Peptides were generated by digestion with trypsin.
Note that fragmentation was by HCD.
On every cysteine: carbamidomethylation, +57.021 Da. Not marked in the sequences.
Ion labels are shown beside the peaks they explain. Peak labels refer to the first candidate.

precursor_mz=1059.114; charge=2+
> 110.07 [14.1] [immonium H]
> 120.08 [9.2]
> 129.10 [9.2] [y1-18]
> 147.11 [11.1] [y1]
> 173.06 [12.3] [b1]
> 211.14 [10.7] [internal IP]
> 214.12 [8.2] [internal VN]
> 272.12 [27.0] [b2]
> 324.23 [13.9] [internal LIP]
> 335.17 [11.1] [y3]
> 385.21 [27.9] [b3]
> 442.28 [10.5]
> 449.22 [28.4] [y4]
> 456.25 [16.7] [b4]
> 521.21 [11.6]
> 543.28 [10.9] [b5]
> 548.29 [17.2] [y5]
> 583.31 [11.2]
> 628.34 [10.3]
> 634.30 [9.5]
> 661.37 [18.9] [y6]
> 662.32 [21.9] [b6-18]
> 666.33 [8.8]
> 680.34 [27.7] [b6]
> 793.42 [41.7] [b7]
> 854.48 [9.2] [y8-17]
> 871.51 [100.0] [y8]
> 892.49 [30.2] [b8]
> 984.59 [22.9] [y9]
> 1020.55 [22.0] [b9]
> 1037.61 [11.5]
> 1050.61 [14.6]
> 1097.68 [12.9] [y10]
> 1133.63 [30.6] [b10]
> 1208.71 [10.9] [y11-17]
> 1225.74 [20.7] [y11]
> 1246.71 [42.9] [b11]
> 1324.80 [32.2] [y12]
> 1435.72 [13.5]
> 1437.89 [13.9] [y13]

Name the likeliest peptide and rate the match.
[Carbamyl]-EVLASHLVQLIPILVNGMK
Chance of being right: 99%
Competing matches: none found